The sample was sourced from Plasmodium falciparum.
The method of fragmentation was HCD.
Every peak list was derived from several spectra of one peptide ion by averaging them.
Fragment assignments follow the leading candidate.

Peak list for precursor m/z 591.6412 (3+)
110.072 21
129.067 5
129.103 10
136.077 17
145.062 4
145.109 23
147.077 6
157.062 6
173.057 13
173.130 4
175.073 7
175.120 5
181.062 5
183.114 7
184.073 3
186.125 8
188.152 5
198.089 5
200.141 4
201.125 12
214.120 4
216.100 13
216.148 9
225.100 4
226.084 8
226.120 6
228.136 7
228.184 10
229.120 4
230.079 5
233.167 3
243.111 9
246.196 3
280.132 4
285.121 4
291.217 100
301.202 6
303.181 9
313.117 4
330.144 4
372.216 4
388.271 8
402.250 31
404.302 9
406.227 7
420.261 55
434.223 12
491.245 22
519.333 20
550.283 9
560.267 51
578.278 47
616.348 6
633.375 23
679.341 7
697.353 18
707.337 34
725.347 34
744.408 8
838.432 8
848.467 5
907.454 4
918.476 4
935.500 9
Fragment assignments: y1 (291.22), y2 (420.26), y3 (519.33), y4 (633.38), y6 (848.47), y7 (935.50), b1 (216.15), b2 (303.18), b3 (434.22), b4 (491.25), b5 (578.28), b6 (725.35), b7 (838.43), y2-H2O (402.25), y4-NH3 (616.35), y5-NH3 (744.41), y5-H2O²⁺ (372.22), y7-NH3 (918.48), b5-H2O (560.27), b6-H2O (707.34), b8-H2O (907.45), a1 (188.15), a3 (406.23), a5 (550.28), a6 (697.35), GS internal (145.06), SS-CO internal (147.08), SS-H2O internal (157.06), IS-CO internal (173.13), SS internal (175.07), IS-H2O internal (183.11), NV-CO internal (186.13), SQ-H2O internal (198.09), IS internal (201.13), NV internal (214.12), SQ internal (216.10), VE internal (229.12), QN internal (243.11), SQN internal (330.14), intact tag (145.11)
Top candidate: (itraq4)-ASMGSFISSQNVEK(itraq4)
ID confidence: confident, 99%
Molecular formula: C70[13C]6H125N19[15N]2O25S
Theoretical neutral mass: 1771.9018 Da
Share of listed intensity explained: 79%
Backbone bonds with an ion: 12 of 13
Order not shown by the fragments: S9-Q10